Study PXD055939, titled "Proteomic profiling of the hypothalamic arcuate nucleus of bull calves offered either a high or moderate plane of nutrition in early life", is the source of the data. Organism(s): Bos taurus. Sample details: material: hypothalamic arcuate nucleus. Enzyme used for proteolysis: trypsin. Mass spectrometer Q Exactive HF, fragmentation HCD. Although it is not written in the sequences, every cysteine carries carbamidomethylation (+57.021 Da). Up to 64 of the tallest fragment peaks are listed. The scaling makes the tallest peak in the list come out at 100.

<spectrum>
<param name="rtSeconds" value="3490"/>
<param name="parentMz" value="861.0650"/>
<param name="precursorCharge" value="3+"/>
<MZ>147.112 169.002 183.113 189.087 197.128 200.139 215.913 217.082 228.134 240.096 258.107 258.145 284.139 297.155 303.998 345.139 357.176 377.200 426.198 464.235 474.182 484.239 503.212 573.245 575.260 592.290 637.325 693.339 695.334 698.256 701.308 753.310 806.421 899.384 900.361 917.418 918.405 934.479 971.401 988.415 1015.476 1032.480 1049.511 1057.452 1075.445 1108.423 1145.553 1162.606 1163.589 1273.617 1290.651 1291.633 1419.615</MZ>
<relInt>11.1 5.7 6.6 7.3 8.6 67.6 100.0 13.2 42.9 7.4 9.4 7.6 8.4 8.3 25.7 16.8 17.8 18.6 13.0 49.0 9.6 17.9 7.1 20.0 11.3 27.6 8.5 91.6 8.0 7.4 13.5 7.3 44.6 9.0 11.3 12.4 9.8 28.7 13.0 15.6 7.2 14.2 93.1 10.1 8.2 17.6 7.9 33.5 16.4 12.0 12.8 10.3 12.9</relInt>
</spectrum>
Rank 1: NLSEEQSEASSEQLDQLTQSTEK
Match probability: 99%
Other candidates: none
Modified residues: none
Formula: C103H169N29O48
Calculated mass: 2580.1675 Da
Precursor error: +2.2 ppm
Matched intensity: 73%
Backbone bonds with an ion: 15 of 22
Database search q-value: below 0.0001
Protein: Family with sequence similarity 169 member A (FAM169A, A0A3Q1LX85)
Taxon: Bos taurus
Order not shown by the fragments: N1-L2, S3-E5, S7-A9, S11-E12, T21-E22
Marked peaks: y1 at 147.112, internal ST at 189.087, a2 at 200.139, internal SE at 217.082, b2 at 228.134, internal EQ-H2O at 240.096, internal EQ at 258.107, y2-H2O at 258.145, b3-H2O at 297.155, internal EQS at 345.139, internal QLD at 357.176, y3 at 377.200, b4-H2O at 426.198, y4 at 464.235, internal SEEQ at 474.182, b5 at 573.245, y5-NH3 at 575.260, y5 at 592.290, y11-NH3^2+ at 637.325, y6 at 693.339, b6 at 701.308, y7 at 806.421, b8-H2O at 899.384, b8-NH3 at 900.361, y8 at 934.479, b9-NH3 at 971.401, b9 at 988.415, y9-NH3 at 1032.480, y9 at 1049.511, b10-H2O at 1057.452, b10 at 1075.445, y10-NH3 at 1145.553, y10 at 1162.606, y11-NH3 at 1273.617, y11 at 1290.651